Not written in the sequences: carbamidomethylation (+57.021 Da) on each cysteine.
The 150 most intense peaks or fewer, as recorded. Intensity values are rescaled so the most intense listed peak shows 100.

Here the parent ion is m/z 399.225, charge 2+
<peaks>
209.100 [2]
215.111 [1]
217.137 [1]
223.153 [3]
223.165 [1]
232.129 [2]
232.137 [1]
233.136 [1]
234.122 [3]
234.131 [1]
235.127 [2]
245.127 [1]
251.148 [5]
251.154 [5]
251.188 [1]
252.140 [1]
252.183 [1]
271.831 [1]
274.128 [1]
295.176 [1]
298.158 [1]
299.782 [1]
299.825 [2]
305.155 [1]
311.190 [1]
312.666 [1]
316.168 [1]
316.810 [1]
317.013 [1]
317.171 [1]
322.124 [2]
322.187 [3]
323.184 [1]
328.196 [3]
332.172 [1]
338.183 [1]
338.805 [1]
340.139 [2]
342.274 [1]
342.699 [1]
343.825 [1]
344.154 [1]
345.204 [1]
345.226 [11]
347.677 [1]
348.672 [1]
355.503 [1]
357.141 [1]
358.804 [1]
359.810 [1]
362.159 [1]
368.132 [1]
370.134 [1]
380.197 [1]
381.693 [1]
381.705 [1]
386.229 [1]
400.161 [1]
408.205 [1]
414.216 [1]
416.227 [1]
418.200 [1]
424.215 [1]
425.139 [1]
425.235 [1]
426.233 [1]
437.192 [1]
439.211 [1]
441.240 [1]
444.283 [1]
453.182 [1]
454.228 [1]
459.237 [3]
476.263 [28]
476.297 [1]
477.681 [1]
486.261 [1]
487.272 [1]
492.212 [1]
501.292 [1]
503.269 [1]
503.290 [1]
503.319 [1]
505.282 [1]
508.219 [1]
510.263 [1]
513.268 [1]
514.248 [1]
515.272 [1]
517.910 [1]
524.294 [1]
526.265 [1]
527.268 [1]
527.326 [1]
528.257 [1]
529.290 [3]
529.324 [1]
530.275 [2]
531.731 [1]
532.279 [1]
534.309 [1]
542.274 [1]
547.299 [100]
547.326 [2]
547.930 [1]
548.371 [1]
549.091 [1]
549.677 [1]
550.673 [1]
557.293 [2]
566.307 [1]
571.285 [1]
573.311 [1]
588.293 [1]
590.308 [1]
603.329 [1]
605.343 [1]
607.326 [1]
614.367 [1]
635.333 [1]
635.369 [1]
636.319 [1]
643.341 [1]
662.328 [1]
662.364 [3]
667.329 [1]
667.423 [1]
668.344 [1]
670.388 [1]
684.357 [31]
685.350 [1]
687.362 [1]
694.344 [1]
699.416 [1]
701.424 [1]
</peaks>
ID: LHAMIGR
Posterior probability: 99%
Theoretical neutral mass: 796.4378 Da
Matched intensity: 69%
Backbone bonds with an ion: 5 of 6
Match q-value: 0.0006
Protein match: Glutathione synthetase (gshB, Q9ABS9)
Residues: 187-193
Species: Caulobacter vibrioides
Identified fragments: 232.14 y2, 345.23 y3, 476.26 y4, 547.30 y5, 684.36 y6, 251.15 b2, 322.19 b3, 566.31 b5, 215.11 y2-NH3, 328.20 y3-NH3, 459.24 y4-NH3, 530.28 y5-NH3, 667.33 y6-NH3, 233.14 b2-H2O, 223.15 a2, 209.10 HA internal, 316.17 AMI internal, 340.14 HAM internal

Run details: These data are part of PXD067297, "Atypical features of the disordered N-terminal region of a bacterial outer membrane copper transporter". The sample derives from Caulobacter vibrioides NA1000. Proteins were digested with trypsin. MS/MS acquired on timsTOF Pro.